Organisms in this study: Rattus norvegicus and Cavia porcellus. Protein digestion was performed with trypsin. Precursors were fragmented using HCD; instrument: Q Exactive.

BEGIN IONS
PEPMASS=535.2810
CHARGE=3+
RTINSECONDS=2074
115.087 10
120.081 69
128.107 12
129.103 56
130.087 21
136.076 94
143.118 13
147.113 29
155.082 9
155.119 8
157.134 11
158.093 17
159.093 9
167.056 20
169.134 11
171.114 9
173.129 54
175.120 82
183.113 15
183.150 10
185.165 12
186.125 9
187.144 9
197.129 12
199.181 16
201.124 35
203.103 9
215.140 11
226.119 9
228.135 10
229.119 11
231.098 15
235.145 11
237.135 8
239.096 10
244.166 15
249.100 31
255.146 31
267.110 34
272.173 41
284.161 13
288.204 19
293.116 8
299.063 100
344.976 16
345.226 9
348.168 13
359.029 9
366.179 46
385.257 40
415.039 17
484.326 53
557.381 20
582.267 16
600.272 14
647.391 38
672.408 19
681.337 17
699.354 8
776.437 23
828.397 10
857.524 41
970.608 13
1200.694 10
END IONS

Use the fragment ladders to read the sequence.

Precursor m/z 535.2810, charge 3+, neutral mass 1602.821 Da.

The y-ion series, read from the C-terminus, with a start of 19.018 (water plus a proton):
y1 175.120: +156.102 = R
y2 272.173: +97.053 = P
y3 385.257: +113.084 = L/I
y4 484.326: +99.069 = V
y5 647.391: +163.065 = Y
y6 776.437: +129.046 = E
The gap from the last y ion to the whole peptide (MH+) is 827.39, which corresponds to a gap of unknown composition

Here is the b series, read from the N-terminus and starting from a proton (1.007):
b2 267.110: +266.103 = a gap that could be E + H
b3 366.179: +99.069 = V
b? 699.354: +333.175 = a gap of unknown composition
b? 828.397: +129.043 = E

That gives <gap 266.103>V<gap 333.175>EEYVLPR; these steps do not settle the rest. Each L may be isoleucine.

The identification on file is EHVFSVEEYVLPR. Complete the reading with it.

The gap of 266.103 is EH, calculated 266.102.
The gap of 333.175 is FSV, calculated 333.169.
Peptide mass: 1602.804 Da (calculated).

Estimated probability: 99%
Fragment assignments: 136.08 [immonium Y] | 175.12 [y1] | 120.08 [immonium F] | 484.33 [y4] | 366.18 [b3] | 272.17 [y2] | 385.26 [y3] | 647.39 [y5] | 267.11 [b2] | 255.15 [y2-NH3] | 249.10 [b2-H2O] | 776.44 [y6] | 158.09 [y1-NH3] | 681.34 [b6-H2O] | 582.27 [b5-H2O] | 348.17 [b3-H2O] | 229.12 [int. VE] | 828.40 [b7] | 237.14 [int. HV] | 699.35 [b6] | 293.12 [int. EY]
Likely co-fragmented peptide: VTTVTEIGKDVIGLR (3+, m/z 534.32): 201.12 [b2] | 288.20 [y2] | 345.23 [y3] | 557.38 [y5] | 672.41 [y6] | 857.52 [y8] | 970.61 [y9] | 1200.69 [y11]